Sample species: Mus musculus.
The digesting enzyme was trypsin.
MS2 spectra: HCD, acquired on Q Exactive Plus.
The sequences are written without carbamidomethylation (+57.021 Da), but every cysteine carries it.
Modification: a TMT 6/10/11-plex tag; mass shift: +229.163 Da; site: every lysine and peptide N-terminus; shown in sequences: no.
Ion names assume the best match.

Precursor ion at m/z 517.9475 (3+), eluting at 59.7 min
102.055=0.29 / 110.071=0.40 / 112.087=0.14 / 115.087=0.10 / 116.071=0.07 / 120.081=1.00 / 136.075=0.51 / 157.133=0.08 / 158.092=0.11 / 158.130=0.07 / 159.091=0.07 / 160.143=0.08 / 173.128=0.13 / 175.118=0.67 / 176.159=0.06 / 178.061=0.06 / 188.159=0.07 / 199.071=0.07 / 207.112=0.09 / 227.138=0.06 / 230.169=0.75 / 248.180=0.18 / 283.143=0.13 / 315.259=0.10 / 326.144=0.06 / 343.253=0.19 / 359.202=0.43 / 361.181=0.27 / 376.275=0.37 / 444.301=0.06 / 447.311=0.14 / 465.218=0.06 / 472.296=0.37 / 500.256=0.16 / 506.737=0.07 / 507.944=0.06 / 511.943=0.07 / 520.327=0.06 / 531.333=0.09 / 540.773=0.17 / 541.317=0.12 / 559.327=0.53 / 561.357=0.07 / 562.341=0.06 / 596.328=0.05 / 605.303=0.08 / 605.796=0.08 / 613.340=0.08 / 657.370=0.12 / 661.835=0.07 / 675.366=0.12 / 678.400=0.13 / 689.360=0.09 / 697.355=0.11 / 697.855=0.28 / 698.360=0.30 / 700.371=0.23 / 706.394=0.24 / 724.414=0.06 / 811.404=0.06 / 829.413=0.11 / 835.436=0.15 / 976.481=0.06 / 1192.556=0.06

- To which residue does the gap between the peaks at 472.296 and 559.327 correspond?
  Gap of 87.031 observed, consistent with residue mass 87.032 for serine (S).

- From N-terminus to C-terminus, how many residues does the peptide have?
  A total of 11 residues.

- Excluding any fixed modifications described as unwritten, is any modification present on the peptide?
  The answer is no.

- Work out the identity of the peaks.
  y1 175.12; y3 361.18; y6 2+ 359.20; y9 2+ 540.77; b1 343.25; b2 472.30; b3 559.33; b4 706.39; b5 835.44; b8 2+ 596.33; b10 2+ 689.36; y1-NH3 158.09; y4-NH3 500.26; y5-NH3 613.34; y6-NH3 700.37; y7-NH3 829.41; y8-NH3 976.48; y10-NH3 1192.56; b3-H2O 541.32; a1 315.26; a2 444.30; a3 531.33; a4 678.40; parent-H2O 3+ 511.94; immonium E 102.06; immonium R-NH3 112.09; immonium F 120.08; intact tag 230.17

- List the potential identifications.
  LESFESLRGER
Estimated probability: 99%